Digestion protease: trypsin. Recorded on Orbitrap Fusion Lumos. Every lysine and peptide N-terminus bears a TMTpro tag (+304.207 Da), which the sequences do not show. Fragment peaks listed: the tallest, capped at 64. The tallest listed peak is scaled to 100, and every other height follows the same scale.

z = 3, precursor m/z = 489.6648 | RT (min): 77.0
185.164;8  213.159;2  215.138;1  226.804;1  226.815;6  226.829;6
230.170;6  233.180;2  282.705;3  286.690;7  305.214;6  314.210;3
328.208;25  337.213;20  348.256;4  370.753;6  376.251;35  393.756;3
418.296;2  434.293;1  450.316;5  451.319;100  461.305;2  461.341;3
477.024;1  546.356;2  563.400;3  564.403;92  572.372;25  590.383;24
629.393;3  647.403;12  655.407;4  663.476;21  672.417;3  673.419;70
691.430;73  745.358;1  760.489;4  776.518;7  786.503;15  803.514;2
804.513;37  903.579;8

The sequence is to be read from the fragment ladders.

The precursor is at m/z 489.6648, its charge is 3+, and its neutral mass is 1465.973 Da.

The y series is read from the C-terminus and starts from water plus a proton (19.018):
y1 451.319: +432.301 = K(+304.21)
y2 564.403: +113.084 = L/I
y3 663.476: +99.073 = V
Difference between MH+ and the last y ion: 803.50 = an open gap

Reading from the N-terminal end, the b series starts at a proton (1.007):
b1 376.251: +375.244 = A with the terminal +304.21
b3 590.383: +214.132 = a mass that would fit L/I + T
b4 691.430: +101.047 = T
b5 804.513: +113.083 = L/I
b6 903.579: +99.066 = V
Final b -> MH+ less water: 545.39 = a mass that would fit K(+304.21) + L/I

Together the steps give A[214.132]TLVLK, with each open stretch written as its mass. Any L could be I.

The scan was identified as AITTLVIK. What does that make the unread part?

214.132 = IT (calculated 214.132)
Calculated mass 1465.973 Da; observed 1465.973 Da.

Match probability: 99%
What each peak is:
- internal-LV-CO, 185.16
- internal-LV, 213.16
- internal-IT, 215.14
- y(2)^2, 282.71
- whole tag, 305.21
- a(1), 348.26
- b(1), 376.25
- y(1)-NH3, 434.29
- y(1), 451.32
- a(2), 461.34
- y(2), 564.40
- b(3)-H2O, 572.37
- b(3), 590.38
- y(3), 663.48
- b(4)-H2O, 673.42
- b(4), 691.43
- a(5), 776.52
- b(5)-H2O, 786.50
- b(5), 804.51
- b(6), 903.58